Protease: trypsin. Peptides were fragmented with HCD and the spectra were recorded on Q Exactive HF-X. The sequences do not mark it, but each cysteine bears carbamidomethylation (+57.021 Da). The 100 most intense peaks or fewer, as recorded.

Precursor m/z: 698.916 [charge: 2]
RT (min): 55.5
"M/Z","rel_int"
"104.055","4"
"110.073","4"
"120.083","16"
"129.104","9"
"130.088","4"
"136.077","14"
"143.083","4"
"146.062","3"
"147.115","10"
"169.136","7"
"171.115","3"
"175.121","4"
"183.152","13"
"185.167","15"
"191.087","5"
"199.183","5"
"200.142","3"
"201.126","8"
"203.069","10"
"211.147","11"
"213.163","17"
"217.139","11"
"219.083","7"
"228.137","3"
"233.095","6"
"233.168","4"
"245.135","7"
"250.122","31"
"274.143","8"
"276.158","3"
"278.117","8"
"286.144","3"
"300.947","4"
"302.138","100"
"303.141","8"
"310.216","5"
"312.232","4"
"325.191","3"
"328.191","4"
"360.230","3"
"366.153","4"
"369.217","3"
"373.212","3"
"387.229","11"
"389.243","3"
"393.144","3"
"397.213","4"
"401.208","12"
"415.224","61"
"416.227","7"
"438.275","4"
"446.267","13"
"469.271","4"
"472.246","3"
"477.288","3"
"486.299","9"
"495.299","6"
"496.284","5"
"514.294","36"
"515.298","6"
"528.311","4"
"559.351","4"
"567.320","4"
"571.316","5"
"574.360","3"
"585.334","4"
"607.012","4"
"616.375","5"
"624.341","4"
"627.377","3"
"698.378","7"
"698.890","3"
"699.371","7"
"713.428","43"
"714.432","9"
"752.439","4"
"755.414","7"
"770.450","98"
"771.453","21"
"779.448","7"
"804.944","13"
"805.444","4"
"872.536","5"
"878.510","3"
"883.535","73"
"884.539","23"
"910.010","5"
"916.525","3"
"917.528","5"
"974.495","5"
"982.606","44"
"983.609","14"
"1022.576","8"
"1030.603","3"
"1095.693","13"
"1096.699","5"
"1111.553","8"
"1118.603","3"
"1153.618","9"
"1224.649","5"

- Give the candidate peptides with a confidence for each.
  {"SDVIVIGPGLGLEK": "99%"}

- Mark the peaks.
  y1 147.115
y2 276.158
y3 389.243
y4 446.267
y5 559.351
y6 616.375
y7 713.428
y8 770.450
y9 883.535
y10 982.606
y11 1095.693
b2 203.069
b3 302.138
b4 415.224
b5 514.294
b6 627.377
y1-H2O 129.104
y1-NH3 130.088
y8-H2O 752.439
b4-H2O 397.213
b5-H2O 496.284
a3 274.143
a4 387.229
a5 486.299
internal IG 171.115
internal VI-CO 185.167
internal VI 213.163
internal GLG 228.137
internal VIV 312.232
internal IGPG 325.191
internal DVI 328.191
internal PGLGL 438.275
internal PGLGLE 567.320
b3 iso1 303.141
b4 iso1 416.227
b5 iso1 515.298
y7 iso1 714.432
y8 iso1 771.453
y9 iso1 884.539
y10 iso1 983.609
y11 iso1 1096.699

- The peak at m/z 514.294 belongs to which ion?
  It is b5 at m/z 514.294: the first 5 residues (SDVIV), charge 1+.

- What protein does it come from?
  ADP-dependent (S)-NAD(P)H-hydrate dehydratase (nnrD, A0AAW9K2G0, Carnobacterium maltaromaticum), residues 93 to 106.